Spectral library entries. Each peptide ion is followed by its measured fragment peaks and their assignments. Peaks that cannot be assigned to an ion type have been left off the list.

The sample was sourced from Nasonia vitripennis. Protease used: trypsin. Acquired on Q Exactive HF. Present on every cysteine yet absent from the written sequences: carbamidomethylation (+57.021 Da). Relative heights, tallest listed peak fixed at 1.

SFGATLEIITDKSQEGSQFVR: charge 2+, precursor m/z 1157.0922
	175.118 : 0.296 y1
	292.127 : 0.076 b3
	446.203 : 0.164 b5-H2O
	559.286 : 0.284 b6-H2O
	678.346 : 0.071 a7
	688.329 : 0.373 b7-H2O
	693.369 : 0.362 y6
	706.341 : 0.202 b7
	801.409 : 0.253 b8-H2O
	819.418 : 0.226 b8
	822.408 : 0.198 y7
	925.481 : 0.069 y16²⁺
	950.471 : 0.185 y8
	976.003 : 0.097 y17²⁺
	976.508 : 0.159 y17²⁺ 13C
	1037.498 : 0.516 y9
	1040.032 : 0.201 y19²⁺
	1104.553 : 0.087 y20-H2O²⁺
	1130.556 : 0.073 b11-H2O
	1148.084 : 0.273 parent-H2O²⁺
	1148.584 : 0.437 b11
	1165.597 : 0.473 y10
	1280.632 : 0.376 y11
	1363.699 : 0.078 b13
	1364.661 : 0.069 y12-NH3
	1381.668 : 1.000 y12
	1494.762 : 0.773 y13
	1607.836 : 0.474 y14
	1620.803 : 0.166 b15
	1736.890 : 0.455 y15
	1849.938 : 0.144 y16
P(correct): 0.99